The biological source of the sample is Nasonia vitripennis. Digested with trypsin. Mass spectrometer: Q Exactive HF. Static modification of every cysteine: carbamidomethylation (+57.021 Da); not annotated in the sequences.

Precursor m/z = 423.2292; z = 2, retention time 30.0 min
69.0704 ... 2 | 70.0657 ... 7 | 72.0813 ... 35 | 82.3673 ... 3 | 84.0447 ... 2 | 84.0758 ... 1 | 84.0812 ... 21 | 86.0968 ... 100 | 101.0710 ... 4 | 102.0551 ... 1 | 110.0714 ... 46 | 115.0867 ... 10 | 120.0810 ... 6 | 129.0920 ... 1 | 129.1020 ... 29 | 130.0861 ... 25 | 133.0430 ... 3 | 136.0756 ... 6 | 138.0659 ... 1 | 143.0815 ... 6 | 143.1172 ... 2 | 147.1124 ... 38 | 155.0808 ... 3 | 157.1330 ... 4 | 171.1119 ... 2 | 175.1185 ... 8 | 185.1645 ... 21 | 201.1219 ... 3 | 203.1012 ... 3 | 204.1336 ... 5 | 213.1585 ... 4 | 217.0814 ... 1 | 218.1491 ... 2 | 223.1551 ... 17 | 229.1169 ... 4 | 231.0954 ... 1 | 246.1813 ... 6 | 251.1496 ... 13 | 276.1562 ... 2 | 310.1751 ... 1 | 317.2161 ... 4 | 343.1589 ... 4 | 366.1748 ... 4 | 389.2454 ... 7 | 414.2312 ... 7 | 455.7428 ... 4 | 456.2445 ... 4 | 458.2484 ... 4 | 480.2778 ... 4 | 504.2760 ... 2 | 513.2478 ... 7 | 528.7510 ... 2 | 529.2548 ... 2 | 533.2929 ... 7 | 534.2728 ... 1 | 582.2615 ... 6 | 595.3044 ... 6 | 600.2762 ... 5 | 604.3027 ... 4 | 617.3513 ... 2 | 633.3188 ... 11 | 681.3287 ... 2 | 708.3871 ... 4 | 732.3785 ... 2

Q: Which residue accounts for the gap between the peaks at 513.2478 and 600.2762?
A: Taking the difference yields 87.0284, in agreement with serine (S), residue mass 87.0320.

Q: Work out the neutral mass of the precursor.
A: From (m/z − 1.00728) × 2 we get 844.444 Da.

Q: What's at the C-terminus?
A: The residue is lysine (K).

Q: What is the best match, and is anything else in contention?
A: HIDFSVK - confident, 99%

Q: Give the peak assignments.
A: imm. V at 72.0813; imm. K-NH3 at 84.0812; imm. L/I at 86.0968; imm. H at 110.0714; imm. F at 120.0810; y1-H2O at 129.1020; y1-NH3 at 130.0861; y1 at 147.1124; int. ID-CO at 201.1219; a2 at 223.1551; int. ID at 229.1169; y2 at 246.1813; b2 at 251.1496; b3 at 366.1748; prec-H2O^2+ at 414.2312; y4 at 480.2778; b4 at 513.2478; b5-H2O at 582.2615; y5 at 595.3044; b5 at 600.2762; b6-H2O at 681.3287; y6 at 708.3871

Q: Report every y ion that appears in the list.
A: y1, y2, y4, y5 and y6.

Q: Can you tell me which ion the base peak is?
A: The m/z 86.0968 peak is imm. L/I, meaning the immonium ion of leucine or isoleucine.